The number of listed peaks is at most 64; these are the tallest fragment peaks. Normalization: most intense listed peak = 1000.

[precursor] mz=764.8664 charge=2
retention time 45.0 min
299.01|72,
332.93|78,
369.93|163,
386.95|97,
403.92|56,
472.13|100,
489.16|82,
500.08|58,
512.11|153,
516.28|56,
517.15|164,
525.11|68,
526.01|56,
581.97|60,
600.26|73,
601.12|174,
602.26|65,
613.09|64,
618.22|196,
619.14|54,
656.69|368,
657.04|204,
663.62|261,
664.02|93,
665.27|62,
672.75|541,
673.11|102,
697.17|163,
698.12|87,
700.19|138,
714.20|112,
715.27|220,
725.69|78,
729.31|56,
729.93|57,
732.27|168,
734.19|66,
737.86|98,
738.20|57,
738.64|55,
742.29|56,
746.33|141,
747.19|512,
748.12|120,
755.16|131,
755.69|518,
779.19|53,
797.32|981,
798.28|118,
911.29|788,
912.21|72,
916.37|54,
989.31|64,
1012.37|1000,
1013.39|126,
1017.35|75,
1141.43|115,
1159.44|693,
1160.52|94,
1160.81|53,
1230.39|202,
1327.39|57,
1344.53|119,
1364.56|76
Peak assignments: b3 (299.01); a5 (489.16); b5-NH3 (500.08); y4 (512.11); b5 (517.15); b6-H2O (600.26); b6-NH3 (601.12); b6-NH3+i (602.26); y5 (613.09); b6 (618.22); b6+i (619.14); y12(2+) (672.75); y6 (700.19); b7-H2O (714.20); b7-NH3 (715.27); y13(2+) (729.31); b7 (732.27); precursor-H2O(2+) (755.69); y7-H2O (779.19); y7 (797.32); y7+i (798.28); y8 (911.29); y8+i (912.21); b9 (916.37); a10 (989.31); y9 (1012.37); y9+i (1013.39); b10 (1017.35); y10-H2O (1141.43); y10 (1159.44); y10+i (1160.52); y11 (1230.39); y12-NH3 (1327.39); y12 (1344.53); b13-H2O (1364.56)
Proposed sequence: AINAFTNPSTN[+0.9840]SYK
Confidence: 80%
Alternative assignments: ALNAFTNPSTN[+0.9840]SYK (prob. 10%)
Neutral mass: 1527.718 Da

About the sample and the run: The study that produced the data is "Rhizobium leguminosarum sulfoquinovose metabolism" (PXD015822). The sample comes from Rhizobium cf. leguminosarum. Experimental condition: material: whole cell lysate; treatment: sulfoquinovose. The sample was digested using trypsin. The instrument in this experiment was LTQ Orbitrap Elite; ions were fragmented by CID. Fragment tolerance: 0.5 m/z.